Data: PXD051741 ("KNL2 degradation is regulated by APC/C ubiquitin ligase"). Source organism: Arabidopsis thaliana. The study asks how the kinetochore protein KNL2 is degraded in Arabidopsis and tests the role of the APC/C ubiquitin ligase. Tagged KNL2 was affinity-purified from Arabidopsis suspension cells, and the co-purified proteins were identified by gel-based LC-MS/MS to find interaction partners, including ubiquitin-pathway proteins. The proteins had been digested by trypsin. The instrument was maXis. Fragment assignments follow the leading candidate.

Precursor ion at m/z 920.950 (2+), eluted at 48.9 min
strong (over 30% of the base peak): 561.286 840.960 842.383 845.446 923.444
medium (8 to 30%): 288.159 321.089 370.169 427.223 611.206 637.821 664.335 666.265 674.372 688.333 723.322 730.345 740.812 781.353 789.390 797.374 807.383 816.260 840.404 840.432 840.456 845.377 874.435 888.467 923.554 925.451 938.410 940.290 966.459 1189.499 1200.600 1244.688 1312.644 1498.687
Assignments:
561.286 → y(5)
674.372 → y(6)
789.390 → y(7)
888.467 → y(8)
1312.644 → y(11)
1498.687 → y(13)
Call: GITAGENYFVDLPETSK
Estimated confidence: 0.90
Formula: C82H125N19O29; Cleavages seen: 6 of 16; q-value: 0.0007